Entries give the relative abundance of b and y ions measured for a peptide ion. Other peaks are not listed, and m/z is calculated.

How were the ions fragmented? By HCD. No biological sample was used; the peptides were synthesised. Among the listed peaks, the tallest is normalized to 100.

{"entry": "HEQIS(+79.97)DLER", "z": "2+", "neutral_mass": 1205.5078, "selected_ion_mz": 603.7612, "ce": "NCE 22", "mz": [175.12, 267.11, 304.16, 417.25, 508.25, 532.27, 535.23, 699.27, 790.28, 940.41, 1032.40, 1069.46], "rel": [34, 100, 11, 45, 29, 20, 18, 20, 20, 19, 22, 19], "ann": ["y1", "b2", "y2", "y3", "b4", "y4", "y8^2", "y5", "b6", "y7", "b8", "y8"]}

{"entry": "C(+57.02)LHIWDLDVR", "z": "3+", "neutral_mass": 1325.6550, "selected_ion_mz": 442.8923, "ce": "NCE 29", "mz": [175.12, 251.65, 274.19, 355.68, 389.21, 411.18, 413.19, 502.30, 524.26, 617.33, 710.34, 803.40, 825.37, 916.49], "rel": [16, 2, 100, 5, 41, 47, 9, 20, 17, 32, 1, 11, 20, 3], "ann": ["y1", "y4^2", "y2", "b5^2", "y3", "b3", "b6^2", "y4", "b4", "y5", "b5", "y6", "b6", "y7"]}

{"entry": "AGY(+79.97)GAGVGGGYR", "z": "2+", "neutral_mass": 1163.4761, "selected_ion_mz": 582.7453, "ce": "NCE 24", "mz": [129.07, 175.12, 338.18, 372.10, 395.20, 429.12, 452.23, 500.15, 509.25, 518.72, 547.23, 557.18, 608.32, 656.24, 665.34, 713.27, 736.37, 770.29, 793.40, 990.37, 1036.42], "rel": [3, 4, 3, 34, 4, 19, 15, 27, 100, 14, 25, 10, 16, 30, 60, 5, 14, 2, 39, 2, 7], "ann": ["b2", "y1", "y2", "b3", "y3", "b4", "y4", "b5", "y5", "y10^2", "y11^2", "b6", "y6", "b7", "y7", "b8", "y8", "b9", "y9", "b11", "y10"]}

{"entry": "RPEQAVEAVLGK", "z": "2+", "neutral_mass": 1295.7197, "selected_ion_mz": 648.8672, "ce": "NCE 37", "mz": [147.11, 204.13, 254.16, 317.22, 341.19, 383.20, 405.71, 416.29, 441.23, 487.32, 490.76, 511.26, 582.30, 616.37, 681.37, 810.41, 881.45, 980.52, 1093.60, 1150.62], "rel": [32, 100, 8, 49, 10, 7, 25, 6, 21, 5, 3, 4, 21, 1, 20, 61, 88, 73, 19, 11], "ann": ["y1", "y2", "b2", "y3", "b6^2", "b3", "b7^2", "y4", "b8^2", "y5", "b9^2", "b4", "b5", "y6", "b6", "b7", "b8", "b9", "b10", "b11"]}

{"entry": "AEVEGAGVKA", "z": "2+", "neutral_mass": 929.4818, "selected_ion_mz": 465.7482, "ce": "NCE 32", "mz": [201.09, 218.15, 300.16, 317.22, 365.71, 374.24, 429.20, 445.28, 502.30, 631.34, 730.41, 841.44, 859.45], "rel": [100, 41, 10, 4, 3, 15, 1, 6, 55, 55, 68, 4, 7], "ann": ["b2", "y2", "b3", "y3", "y8^2", "y4", "b4", "y5", "y6", "y7", "y8", "b9", "y9"]}

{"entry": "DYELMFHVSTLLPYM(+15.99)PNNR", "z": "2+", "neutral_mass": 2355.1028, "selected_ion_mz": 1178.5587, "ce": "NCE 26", "mz": [500.26, 521.22, 779.40, 799.33, 907.41, 936.39, 1020.49, 1035.46, 1121.05, 1133.58, 1321.66, 1336.62, 1420.73, 1449.71], "rel": [27, 9, 9, 9, 100, 27, 27, 45, 18, 9, 45, 18, 9, 55], "ann": ["y4", "b4", "y13^2", "b6", "y7", "b7", "y8", "b8", "y18^2", "y9", "y11", "b11", "y12", "b12"]}

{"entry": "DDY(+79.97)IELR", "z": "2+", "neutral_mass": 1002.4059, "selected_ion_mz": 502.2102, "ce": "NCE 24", "mz": [175.12, 231.06, 288.20, 417.25, 444.70, 474.09, 530.33, 587.17, 716.22, 773.36, 888.39], "rel": [41, 45, 54, 98, 36, 73, 84, 13, 10, 100, 9], "ann": ["y1", "b2", "y2", "y3", "y6^2", "b3", "y4", "b4", "b5", "y5", "y6"]}

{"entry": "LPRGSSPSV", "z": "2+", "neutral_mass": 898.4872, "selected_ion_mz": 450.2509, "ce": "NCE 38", "mz": [118.09, 205.12, 211.14, 299.67, 302.17, 348.20, 367.25, 424.27, 511.30, 598.33, 689.36, 695.38, 782.42, 786.41], "rel": [29, 8, 4, 1, 13, 2, 8, 2, 9, 100, 3, 2, 15, 14], "ann": ["y1", "y2", "b2", "b6^2", "y3", "b7^2", "b3", "b4", "b5", "b6", "y7", "b7", "b8", "y8"]}

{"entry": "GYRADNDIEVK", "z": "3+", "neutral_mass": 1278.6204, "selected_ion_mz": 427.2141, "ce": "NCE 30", "mz": [147.11, 189.10, 221.09, 244.66, 246.18, 282.13, 339.15, 375.22, 377.19, 396.67, 448.23, 488.31, 530.28, 563.26, 603.33, 611.81, 677.30, 717.38, 792.33, 832.40, 1034.45], "rel": [100, 6, 6, 7, 100, 7, 1, 71, 28, 12, 14, 65, 21, 68, 36, 6, 32, 8, 93, 3, 4], "ann": ["y1", "b3^2", "b2", "y4^2", "y2", "b5^2", "b6^2", "y3", "b3", "b7^2", "b4", "y4", "y9^2", "b5", "y5", "y10^2", "b6", "y6", "b7", "y7", "b9"]}